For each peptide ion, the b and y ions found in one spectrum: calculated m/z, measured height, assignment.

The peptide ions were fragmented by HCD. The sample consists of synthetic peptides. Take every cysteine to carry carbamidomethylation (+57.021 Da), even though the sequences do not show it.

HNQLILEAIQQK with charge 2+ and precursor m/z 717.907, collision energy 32
147.113 <170> [y1]; 252.109 <999> [b2];
275.171 <290> [y2]; 360.214 <50> [b6++];
380.168 <340> [b3]; 403.230 <300> [y3];
424.735 <160> [b7++]; 460.253 <120> [b8++];
493.252 <509> [b4]; 516.314 <210> [y4];
516.795 <30> [b9++]; 587.351 <340> [y5];
606.336 <549> [b5]; 644.854 <20> [b11++];
716.394 <270> [y6]; 719.420 <280> [b6];
829.478 <490> [y7]; 848.462 <310> [b7];
919.500 <589> [b8]; 942.562 <400> [y8];
1032.584 <300> [b9]; 1055.646 <280> [y9];
1160.642 <140> [b10]; 1183.704 <260> [y10];
1288.701 <50> [b11]; 1297.747 <260> [y11]

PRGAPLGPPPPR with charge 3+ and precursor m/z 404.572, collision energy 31
175.119 <70> [y1]; 191.614 <30> [b4++];
233.642 <190> [y4++]; 240.140 <210> [b5++];
254.161 <30> [b2]; 272.172 <50> [y2];
282.169 <270> [y5++]; 325.193 <30> [b7++];
369.224 <260> [y3]; 382.220 <250> [b4];
466.277 <999> [y4]; 479.272 <30> [b5];
563.330 <190> [y5]; 592.357 <110> [b6];
620.352 <200> [y6]; 649.378 <699> [b7];
733.436 <20> [y7]

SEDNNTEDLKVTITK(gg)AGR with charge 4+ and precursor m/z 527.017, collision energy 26
175.119 <140> [y1]; 217.082 <999> [b2];
232.140 <270> [y2]; 273.161 <120> [y4++];
303.178 <699> [y3]; 323.685 <559> [y5++];
332.109 <180> [b3]; 430.751 <150> [y7++];
515.958 <190> [y13+++]; 544.333 <210> [y9++];
545.315 <440> [y4]; 591.987 <130> [y15+++];
600.875 <190> [y10++]; 625.309 <390> [b16+++];
630.329 <819> [y16+++]; 646.363 <769> [y5];
658.388 <599> [y11++]; 673.807 <140> [b12++];
722.910 <779> [y12++]; 759.447 <190> [y6];
773.433 <519> [y13++]; 830.455 <280> [y14++];
860.495 <240> [y7]; 959.563 <180> [y8]

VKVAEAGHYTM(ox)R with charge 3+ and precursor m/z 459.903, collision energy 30
175.119 <40> [y1]; 228.171 <250> [b2];
322.154 <10> [y2]; 327.239 <80> [b3];
362.166 <140> [y5++]; 390.677 <100> [y6++];
423.202 <130> [y3]; 426.195 <280> [y7++];
490.716 <200> [y8++]; 526.235 <699> [y9++];
575.769 <999> [y10++]; 586.265 <260> [y4];
639.817 <240> [y11++]; 723.324 <80> [y5];
780.346 <180> [y6]; 792.436 <20> [b8];
851.383 <130> [y7]; 980.425 <90> [y8];
1051.463 <60> [y9]

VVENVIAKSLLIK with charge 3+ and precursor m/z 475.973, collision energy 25
147.113 <30> [y1]; 199.144 <130> [b2];
260.197 <20> [y2]; 442.230 <20> [b4];
443.310 <10> [y8++]; 492.844 <20> [y9++];
549.866 <80> [y10++]; 573.397 <20> [y5];
614.387 <999> [y11++]; 663.921 <519> [y12++];
701.492 <20> [y6]; 772.529 <60> [y7];
885.613 <50> [y8]